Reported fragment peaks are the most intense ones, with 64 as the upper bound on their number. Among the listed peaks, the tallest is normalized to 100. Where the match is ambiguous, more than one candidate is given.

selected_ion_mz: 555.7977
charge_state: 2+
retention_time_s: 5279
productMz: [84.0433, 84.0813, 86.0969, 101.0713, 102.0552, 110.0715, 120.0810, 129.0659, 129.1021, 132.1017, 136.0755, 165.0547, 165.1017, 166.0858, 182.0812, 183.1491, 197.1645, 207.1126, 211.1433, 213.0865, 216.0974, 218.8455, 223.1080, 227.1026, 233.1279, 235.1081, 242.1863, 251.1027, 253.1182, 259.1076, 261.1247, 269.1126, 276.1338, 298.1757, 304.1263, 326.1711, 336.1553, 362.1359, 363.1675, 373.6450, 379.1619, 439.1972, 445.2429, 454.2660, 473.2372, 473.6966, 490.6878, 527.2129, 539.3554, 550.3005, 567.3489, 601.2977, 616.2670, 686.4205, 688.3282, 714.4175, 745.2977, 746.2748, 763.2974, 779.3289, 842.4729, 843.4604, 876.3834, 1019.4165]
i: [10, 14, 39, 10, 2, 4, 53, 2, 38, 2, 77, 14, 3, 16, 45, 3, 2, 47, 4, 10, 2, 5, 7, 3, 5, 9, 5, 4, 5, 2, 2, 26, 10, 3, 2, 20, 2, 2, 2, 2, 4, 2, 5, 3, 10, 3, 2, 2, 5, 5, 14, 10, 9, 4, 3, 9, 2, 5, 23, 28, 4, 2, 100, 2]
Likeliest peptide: KLPDIFQSY 0.99
Modified residues: none; Precursor error: +4.6 ppm; Intensity explained: 48%; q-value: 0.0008; Observed mass: 1109.581 Da
Annotation:
- y_1, 182.0812
- y_2, 269.1126
- b_2, 242.1863
- b_4, 454.2660
- b_5, 567.3489
- b_6, 714.4175
- b_7, 842.4729
- y_2-H2O, 251.1027
- y_3-H2O, 379.1619
- y_4-NH3, 527.2129
- a_5, 539.3554
- a_6, 686.4205
- internal-LPD, 326.1711
- internal-FQS, 363.1675
- internal-PDIF, 473.2372
- internal-PDIFQ, 601.2977
- internal-PDIFQS, 688.3282
- Q-NH3 immonium, 84.0433
- K-NH3 immonium, 84.0813
- L/I immonium, 86.0969
- Q immonium, 101.0713
- F immonium, 120.0810
- Y immonium, 136.0755

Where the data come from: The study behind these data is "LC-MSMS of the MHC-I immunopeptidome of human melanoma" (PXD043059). The sample was prepared from Homo sapiens. Experimental condition: extract: MHC class I immunoprecipitated peptides. The experiment did not involve protease digestion of the sample. Which instrument? orbitrap.